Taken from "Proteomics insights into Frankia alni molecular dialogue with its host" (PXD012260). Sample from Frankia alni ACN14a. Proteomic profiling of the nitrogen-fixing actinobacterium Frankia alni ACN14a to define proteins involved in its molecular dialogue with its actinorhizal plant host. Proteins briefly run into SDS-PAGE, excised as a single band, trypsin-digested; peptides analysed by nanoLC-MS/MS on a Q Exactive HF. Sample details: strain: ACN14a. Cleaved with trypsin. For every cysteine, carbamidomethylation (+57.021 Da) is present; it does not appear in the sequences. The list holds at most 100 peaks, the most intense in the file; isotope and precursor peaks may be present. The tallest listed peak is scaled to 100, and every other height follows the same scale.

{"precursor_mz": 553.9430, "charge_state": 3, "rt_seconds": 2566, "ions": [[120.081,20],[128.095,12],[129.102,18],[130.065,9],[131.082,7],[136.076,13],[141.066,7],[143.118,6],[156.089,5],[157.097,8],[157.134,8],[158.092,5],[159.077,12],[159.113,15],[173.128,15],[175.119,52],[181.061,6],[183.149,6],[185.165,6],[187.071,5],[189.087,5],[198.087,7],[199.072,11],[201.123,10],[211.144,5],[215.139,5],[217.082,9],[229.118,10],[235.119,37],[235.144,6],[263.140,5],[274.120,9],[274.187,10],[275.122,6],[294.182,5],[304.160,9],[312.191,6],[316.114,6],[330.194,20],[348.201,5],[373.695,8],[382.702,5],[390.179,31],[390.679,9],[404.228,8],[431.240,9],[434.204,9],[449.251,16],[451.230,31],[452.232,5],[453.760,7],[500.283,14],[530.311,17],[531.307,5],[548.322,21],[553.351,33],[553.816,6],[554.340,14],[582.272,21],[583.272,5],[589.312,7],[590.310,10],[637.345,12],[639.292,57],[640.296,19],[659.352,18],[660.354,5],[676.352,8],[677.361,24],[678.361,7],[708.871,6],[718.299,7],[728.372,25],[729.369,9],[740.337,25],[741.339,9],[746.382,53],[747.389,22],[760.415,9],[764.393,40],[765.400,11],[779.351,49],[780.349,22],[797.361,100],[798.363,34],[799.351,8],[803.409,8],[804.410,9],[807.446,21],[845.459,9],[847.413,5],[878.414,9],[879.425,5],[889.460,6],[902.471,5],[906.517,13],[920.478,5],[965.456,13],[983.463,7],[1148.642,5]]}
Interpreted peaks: 120.081 (immonium F) | 129.102 (int VG-CO) | 131.082 (int GT-CO) | 141.066 (int GT-H2O) | 157.097 (int VG) | 158.092 (y1-NH3) | 159.077 (int GT) | 173.128 (int TV-CO) | 175.119 (y1) | 183.149 (int PL-CO) | 189.087 (int ES-CO) | 199.072 (int ES-H2O) | 201.123 (int TV) | 211.144 (int PL) | 215.139 (int LT) | 217.082 (int ES) | 229.118 (int VE) | 235.119 (b2) | 294.182 (int PLT-H2O) | 304.160 (y2) | 312.191 (int PLT) | 330.194 (b3-H2O) | 348.201 (b3) | 373.695 (b7-H2O++) | 382.702 (b7++) | 390.179 (y7-H2O++) | 390.679 (y7-H2O++ iso1) | 431.240 (b4-H2O) | 434.204 (y3-NH3) | 449.251 (b4) | 451.230 (y3) | 452.232 (y3 iso1) | 530.311 (b5-H2O) | 548.322 (b5) | 582.272 (y4) | 583.272 (y4 iso1) | 639.292 (y5) | 640.296 (y5 iso1) | 659.352 (b6-H2O) | 660.354 (b6-H2O iso1) | 677.361 (b6) | 678.361 (b6 iso1) | 740.337 (y6) | 741.339 (y6 iso1) | 746.382 (b7-H2O) | 747.389 (b7-H2O iso1) | 764.393 (b7) | 765.400 (b7 iso1) | 779.351 (y7-H2O) | 780.349 (y7-H2O iso1) | 797.361 (y7) | 798.363 (y7 iso1) | 845.459 (b8-H2O) | 878.414 (y8-H2O) | 879.425 (y8-H2O iso1) | 902.471 (b9-H2O) | 920.478 (b9) | 965.456 (y9-H2O) | 983.463 (y9)
Potential peptides:
  HPLTVESVGTGMFER: 0.99
Molecular formula: C72H114N20O23S
Precursor error: -0.9 ppm
Intensity explained: 72%
Bonds covered: 13 of 14
Protein: Diterpenoid dioxygenase (ditF, Q0RK23)
Protein positions: 244-258
Measured neutral mass: 1658.807 Da
Order taken from the database: H1-P2